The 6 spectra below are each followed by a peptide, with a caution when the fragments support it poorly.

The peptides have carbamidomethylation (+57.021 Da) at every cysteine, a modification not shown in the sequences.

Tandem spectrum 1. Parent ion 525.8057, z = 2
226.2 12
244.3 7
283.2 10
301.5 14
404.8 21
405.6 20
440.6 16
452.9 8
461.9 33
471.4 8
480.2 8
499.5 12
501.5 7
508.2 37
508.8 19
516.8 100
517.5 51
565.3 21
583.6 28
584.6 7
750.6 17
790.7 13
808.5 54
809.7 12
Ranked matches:
1. GNAPKPGKGPK (very likely, 90%)
Share of listed intensity explained: 60%
Backbone bonds with an ion: 7 of 10
Precursor neutral mass: 1049.597 Da
Residues the ladder does not order: G1-N2, P4-K5, G7-K8
Matched peaks: {"244.3": "y2 +PK", "301.5": "y3 +G", "583.6": "y6 +PGK", "808.5": "y8 +PK", "440.6": "y9^2 +A", "565.3": "b6", "750.6": "b8 +GK", "452.9": "b10^2 +GP", "226.2": "b3-NH3 or y2-H2O", "283.2": "y3-H2O or b6^2", "790.7": "b9-NH3 or y8-H2O", "516.8": "precursor-H2O^2", "584.6": "y6+i", "809.7": "y8+i"}

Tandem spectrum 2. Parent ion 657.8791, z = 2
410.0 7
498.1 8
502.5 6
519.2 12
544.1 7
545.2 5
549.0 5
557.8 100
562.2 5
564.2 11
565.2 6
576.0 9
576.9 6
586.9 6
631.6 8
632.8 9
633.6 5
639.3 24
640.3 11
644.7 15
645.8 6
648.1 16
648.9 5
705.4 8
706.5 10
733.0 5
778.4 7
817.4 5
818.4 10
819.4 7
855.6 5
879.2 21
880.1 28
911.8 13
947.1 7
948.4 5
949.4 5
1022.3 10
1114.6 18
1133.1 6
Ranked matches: no confident match
Precursor neutral mass: 1313.744 Da

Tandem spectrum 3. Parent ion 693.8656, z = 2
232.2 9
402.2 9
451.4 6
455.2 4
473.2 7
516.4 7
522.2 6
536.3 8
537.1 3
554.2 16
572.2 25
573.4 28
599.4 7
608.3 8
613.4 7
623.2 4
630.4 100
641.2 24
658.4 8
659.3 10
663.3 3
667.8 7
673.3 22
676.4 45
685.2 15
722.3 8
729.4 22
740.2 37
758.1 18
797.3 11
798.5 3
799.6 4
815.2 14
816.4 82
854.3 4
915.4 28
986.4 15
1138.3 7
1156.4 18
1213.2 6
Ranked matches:
1. DGRATAGEGGARLR (toss-up, 55%)
2. GNPRERSLTSGGR (long shot, 20%)
Different peptides fit this precursor.
Precursor neutral mass: 1385.717 Da
Matched peaks under the best match: {"608.3": "y12^2", "740.2": "b8-H2O", "854.3": "b10-H2O", "473.2": "a5", "554.2": "b6-H2O or y5-H2O", "572.2": "y5 or b6", "758.1": "b8 or y7", "797.3": "b9-H2O or y8-H2O", "815.2": "b9 or y8"}

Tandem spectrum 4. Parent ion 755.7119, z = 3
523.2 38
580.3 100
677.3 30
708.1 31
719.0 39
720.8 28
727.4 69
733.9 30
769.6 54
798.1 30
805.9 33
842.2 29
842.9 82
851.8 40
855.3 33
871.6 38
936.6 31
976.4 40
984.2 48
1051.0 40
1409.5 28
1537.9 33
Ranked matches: none found
Precursor neutral mass: 2264.114 Da

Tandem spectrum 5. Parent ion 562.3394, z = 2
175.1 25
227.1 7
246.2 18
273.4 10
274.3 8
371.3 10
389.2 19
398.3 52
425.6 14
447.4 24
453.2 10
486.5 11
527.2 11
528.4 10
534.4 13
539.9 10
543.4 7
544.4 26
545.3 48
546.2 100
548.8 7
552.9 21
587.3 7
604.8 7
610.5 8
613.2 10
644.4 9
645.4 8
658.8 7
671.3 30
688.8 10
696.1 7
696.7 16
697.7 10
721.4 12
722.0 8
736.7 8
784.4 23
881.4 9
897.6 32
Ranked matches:
1. ILLLDASPPGK (likely, 70%)
Precursor neutral mass: 1122.664 Da
Matched peaks: {"398.3": "y4", "671.3": "y7 +DAS", "784.4": "y8 +L", "897.6": "y9 +L", "227.1": "b2 +IL", "453.2": "b4 +LL"}

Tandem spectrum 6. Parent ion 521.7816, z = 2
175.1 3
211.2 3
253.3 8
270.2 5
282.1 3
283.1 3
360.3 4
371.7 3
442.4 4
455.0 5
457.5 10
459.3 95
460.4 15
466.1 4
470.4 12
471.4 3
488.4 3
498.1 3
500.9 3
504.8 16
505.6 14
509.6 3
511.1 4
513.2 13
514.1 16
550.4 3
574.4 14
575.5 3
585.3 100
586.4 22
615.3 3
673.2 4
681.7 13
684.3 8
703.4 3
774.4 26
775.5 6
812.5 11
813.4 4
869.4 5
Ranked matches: not identified
Precursor neutral mass: 1041.549 Da

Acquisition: The analysed material came from Oryza sativa. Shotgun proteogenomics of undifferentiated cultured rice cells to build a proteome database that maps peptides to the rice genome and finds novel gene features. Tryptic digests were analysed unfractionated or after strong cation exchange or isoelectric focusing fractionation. Digestion of the proteins employed trypsin. The mass spectrometer was LTQ Orbitrap. MS2 resolution: low (0.5 m/z tolerance).